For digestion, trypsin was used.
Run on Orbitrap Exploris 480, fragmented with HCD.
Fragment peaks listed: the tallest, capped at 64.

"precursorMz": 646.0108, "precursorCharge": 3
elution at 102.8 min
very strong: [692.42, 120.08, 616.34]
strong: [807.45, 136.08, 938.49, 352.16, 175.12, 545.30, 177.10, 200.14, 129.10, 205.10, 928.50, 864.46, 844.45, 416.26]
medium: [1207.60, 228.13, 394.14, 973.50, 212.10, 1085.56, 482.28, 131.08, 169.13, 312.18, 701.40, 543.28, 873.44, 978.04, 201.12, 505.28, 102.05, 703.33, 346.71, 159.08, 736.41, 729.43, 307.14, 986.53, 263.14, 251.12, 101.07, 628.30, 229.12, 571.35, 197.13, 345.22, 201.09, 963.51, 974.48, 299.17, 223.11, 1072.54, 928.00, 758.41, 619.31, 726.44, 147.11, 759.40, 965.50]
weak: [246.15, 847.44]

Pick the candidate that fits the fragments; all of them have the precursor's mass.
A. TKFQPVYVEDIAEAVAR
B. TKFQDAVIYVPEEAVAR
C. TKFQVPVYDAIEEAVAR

TKFQPVYVEDIAEAVAR, labeled A.

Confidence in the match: very high, 99%
Explained peaks:
- y1, 175.12
- y2, 246.15
- y3, 345.22
- y4, 416.26
- y5, 545.30
- y6, 616.34
- y7, 729.43
- y8, 844.45
- y9, 973.50
- b4, 505.28
- b6, 701.40
- b7, 864.46
- b10, 1207.60
- b7-NH3, 847.44
- internal PVYVED, 703.33
- immonium Q, 101.07
- immonium E, 102.05
- immonium F, 120.08
- immonium Y, 136.08